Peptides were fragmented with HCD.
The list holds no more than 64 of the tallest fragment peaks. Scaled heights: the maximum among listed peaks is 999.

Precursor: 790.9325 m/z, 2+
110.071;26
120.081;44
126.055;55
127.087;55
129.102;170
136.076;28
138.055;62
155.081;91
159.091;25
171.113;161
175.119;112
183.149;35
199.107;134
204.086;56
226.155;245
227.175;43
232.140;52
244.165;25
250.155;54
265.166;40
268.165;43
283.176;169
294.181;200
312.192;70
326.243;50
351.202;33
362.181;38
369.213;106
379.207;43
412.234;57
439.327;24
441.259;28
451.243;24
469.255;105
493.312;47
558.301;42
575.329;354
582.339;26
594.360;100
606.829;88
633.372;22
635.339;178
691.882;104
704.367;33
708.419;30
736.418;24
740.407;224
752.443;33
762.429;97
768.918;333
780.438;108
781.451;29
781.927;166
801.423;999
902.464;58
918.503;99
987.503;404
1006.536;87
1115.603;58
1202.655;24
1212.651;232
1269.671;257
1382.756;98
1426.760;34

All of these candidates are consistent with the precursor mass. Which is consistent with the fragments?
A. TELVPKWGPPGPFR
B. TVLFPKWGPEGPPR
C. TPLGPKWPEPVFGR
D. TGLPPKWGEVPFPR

Which one? C, TPLGPKWPEPVFGR. Matched b and y fragment ions: 2 for A, 4 for B, 23 for C and 11 for D.

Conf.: very high, 99%
Peak assignments: 175.119 y1, 232.140 y2, 379.207 y3, 575.329 y5, 704.367 y6, 801.423 y7, 987.503 y8, 1115.603 y9, 558.301 y9++, 1212.651 y10, 606.829 y10++, 1269.671 y11, 635.339 y11++, 1382.756 y12, 691.882 y12++, 740.407 y13++, 199.107 b2, 312.192 b3, 369.213 b4, 594.360 b6, 780.438 b7, 1006.536 b9, 1202.655 b11, 362.181 y3-NH3, 294.181 b3-H2O, 351.202 b4-H2O, 762.429 b7-H2O, 171.113 a2, 752.443 a7, 781.927 precursor-H2O++, 127.087 internal GP-CO, 155.081 internal GP, 226.155 internal PK, 268.165 internal PLG, 283.176 internal GPK, 412.234 internal PKW, 469.255 internal GPKW, 493.312 internal PLGPK, 120.081 immonium F, 159.091 immonium W